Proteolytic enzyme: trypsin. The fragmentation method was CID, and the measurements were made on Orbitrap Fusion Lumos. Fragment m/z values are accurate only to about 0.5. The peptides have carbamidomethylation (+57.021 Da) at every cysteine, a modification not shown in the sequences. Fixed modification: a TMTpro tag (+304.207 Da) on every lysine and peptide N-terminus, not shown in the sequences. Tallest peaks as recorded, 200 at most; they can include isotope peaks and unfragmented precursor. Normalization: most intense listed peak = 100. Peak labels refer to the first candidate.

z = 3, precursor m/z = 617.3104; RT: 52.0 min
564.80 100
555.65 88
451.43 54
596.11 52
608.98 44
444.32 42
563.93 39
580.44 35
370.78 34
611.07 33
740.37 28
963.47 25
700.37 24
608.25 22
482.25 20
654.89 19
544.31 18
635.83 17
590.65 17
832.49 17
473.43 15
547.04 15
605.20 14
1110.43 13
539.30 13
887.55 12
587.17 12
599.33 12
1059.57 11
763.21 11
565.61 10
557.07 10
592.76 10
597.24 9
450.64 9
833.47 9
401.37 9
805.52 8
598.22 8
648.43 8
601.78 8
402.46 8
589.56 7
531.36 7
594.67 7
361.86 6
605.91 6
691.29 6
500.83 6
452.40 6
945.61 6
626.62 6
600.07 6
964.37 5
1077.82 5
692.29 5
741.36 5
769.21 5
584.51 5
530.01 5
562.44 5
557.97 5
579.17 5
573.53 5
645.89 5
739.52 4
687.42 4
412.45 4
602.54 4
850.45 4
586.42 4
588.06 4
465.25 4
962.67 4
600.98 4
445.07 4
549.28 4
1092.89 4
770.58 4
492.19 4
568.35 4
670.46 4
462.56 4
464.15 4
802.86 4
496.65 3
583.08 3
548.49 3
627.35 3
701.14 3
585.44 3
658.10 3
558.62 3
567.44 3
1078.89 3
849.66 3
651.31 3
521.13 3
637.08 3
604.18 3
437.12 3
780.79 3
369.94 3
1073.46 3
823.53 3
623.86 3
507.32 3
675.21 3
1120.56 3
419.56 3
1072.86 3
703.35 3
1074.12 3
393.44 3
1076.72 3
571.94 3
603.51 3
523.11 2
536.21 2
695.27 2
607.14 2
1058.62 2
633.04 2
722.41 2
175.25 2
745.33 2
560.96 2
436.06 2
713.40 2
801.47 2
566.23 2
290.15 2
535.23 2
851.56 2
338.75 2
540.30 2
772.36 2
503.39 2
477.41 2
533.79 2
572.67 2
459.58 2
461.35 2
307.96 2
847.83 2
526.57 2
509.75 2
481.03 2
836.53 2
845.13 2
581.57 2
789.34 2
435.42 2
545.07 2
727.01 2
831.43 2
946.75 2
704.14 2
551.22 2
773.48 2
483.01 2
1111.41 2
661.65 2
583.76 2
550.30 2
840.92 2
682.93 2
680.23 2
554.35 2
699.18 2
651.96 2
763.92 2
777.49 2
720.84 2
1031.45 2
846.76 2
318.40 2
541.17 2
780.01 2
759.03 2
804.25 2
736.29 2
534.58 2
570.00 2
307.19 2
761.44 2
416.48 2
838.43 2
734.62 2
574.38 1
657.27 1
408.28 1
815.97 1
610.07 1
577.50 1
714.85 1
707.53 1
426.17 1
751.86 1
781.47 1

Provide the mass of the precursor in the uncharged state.
1848.909 Da, where the mass equals 3 times (m/z − 1.00728).

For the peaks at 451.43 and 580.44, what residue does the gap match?
A gap of 129.01 fits glutamate (E), residue mass 129.04.

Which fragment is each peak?
| m/z | ion |
|---|---|
| 451.43 | y(1) +K |
| 580.44 | y(2) +E |
| 740.37 | y(3) +C |
| 370.78 | y(3)^2+ |
| 887.55 | y(4) +M(ox) |
| 444.32 | y(4)^2+ |
| 544.31 | y(6)^2+ +SL |
| 549.28 | b(2) +DE |
| 763.21 | b(4) +VD |
| 850.45 | b(5) +S |
| 963.47 | b(6) +L |
| 482.25 | b(6)^2+ |
| 1110.43 | b(7) +M(ox) |
| 555.65 | b(7)^2+ |
| 635.83 | b(8)^2+ +C |
| 700.37 | b(9)^2+ +E |
| 592.76 | y(7)-18^2+ |
| 473.43 | b(6)-18^2+ |
| 547.04 | b(7)-18^2+ |
| 452.40 | y(1) 13C |
| 550.30 | b(2) 13C |
| 581.57 | y(2) 13C |
| 741.36 | y(3) 13C |
| 851.56 | b(5) 13C |
| 964.37 | b(6) 13C |
| 1111.41 | b(7) 13C |

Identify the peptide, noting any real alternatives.
DEVDSLM(ox)CEK
Match confidence: very high, 99%